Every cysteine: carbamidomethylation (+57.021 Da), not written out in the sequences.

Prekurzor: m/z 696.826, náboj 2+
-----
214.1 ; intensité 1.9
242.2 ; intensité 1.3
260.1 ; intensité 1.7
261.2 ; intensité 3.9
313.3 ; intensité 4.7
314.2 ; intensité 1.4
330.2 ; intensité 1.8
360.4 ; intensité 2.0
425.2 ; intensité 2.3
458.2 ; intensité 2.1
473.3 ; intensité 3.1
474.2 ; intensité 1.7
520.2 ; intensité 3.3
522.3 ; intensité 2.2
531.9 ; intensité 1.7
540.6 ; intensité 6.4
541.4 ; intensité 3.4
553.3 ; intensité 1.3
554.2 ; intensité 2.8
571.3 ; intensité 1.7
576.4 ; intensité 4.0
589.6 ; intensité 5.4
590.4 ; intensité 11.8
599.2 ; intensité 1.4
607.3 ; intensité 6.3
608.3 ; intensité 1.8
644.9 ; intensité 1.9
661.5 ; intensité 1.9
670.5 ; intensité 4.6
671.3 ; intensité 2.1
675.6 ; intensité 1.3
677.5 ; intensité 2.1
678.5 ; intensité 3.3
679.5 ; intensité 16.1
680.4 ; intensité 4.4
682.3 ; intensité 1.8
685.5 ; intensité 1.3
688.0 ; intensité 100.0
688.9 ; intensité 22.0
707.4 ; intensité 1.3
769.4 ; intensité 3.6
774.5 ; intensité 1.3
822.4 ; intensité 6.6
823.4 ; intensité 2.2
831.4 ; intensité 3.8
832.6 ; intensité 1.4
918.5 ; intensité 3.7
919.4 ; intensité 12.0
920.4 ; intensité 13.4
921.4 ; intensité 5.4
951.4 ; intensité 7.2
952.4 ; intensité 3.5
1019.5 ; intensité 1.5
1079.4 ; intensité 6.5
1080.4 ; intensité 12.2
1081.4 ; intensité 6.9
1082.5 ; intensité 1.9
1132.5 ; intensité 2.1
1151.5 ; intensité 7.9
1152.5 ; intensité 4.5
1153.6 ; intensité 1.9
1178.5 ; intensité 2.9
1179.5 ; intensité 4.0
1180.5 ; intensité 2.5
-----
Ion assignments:
688.0 → precursor-H2O(2+)
1080.4 → y9
590.4 → y5-NH3
1151.5 → y10
951.4 → y8
1081.4 → y9 M+1
822.4 → y7
607.3 → y5
313.3 → b3
1152.5 → y10 M+1
576.4 → y10(2+)
261.2 → y2
769.4 → b7-NH3
952.4 → y8 M+1
520.2 → y4
554.2 → b5-NH3
425.2 → b4-NH3
823.4 → y7 M+1
1132.5 → b10
360.4 → y3
608.3 → y5 M+1
Best match: QIAEEQSSCVNK - 99%
Molecular formula: C55H93N17O23S
Calculated mass: 1391.6351 Da
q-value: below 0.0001

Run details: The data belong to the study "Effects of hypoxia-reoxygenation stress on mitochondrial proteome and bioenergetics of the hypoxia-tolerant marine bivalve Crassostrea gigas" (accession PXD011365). This one is from Magallana gigas. The proteins underwent trypsin digestion. Low-resolution MS/MS; allow 0.5 m/z on fragment masses.